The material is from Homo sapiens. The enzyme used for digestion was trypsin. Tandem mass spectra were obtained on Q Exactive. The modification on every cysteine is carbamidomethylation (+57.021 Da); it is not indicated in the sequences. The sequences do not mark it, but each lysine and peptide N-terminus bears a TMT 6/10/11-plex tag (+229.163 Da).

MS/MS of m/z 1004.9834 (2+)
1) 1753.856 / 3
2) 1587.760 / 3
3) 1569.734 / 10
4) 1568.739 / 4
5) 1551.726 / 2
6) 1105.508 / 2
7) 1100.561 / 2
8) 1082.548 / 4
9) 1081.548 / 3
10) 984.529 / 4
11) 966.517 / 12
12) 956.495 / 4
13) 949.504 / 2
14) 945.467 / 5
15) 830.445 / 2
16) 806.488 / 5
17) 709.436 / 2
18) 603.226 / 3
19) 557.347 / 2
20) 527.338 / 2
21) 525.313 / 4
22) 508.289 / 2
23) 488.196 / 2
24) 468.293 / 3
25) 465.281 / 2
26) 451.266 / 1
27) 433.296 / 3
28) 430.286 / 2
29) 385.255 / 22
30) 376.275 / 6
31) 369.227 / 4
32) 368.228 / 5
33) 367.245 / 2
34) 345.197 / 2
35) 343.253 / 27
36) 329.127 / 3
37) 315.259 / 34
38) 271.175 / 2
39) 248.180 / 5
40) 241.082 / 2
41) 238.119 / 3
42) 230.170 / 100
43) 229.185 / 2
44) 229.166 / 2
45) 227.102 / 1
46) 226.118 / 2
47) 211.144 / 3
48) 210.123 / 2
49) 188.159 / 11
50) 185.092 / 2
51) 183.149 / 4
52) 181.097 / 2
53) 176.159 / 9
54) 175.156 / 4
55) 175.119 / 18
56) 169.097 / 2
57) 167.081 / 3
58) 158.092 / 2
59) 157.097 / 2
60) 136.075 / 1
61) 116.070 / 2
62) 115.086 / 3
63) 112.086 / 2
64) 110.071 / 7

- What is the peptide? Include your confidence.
  LPSTSDDCPAIGT[Phospho]PLR [confident]

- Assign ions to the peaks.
  immonium R-NH3 112.086
y1-NH3 158.092
y1 175.119
whole tag 230.170
y2-NH3 271.175
a1 315.259
internal-CPA 329.127
b1 343.253
y3-H2O 367.245
y3-NH3 368.228
y3 385.255
y4-H3PO4 468.293
internal-PSTSD 488.196
y5-H3PO4 525.313
b3 527.338
internal-PSTSDD 603.226
y7-H3PO4 709.436
y8-H3PO4 806.488
b6 830.445
b7 945.467
y9-H3PO4 966.517
y10-H3PO4 1081.548
b8 1105.508
y15-H3PO4 1568.739

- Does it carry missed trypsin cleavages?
  Count: 0.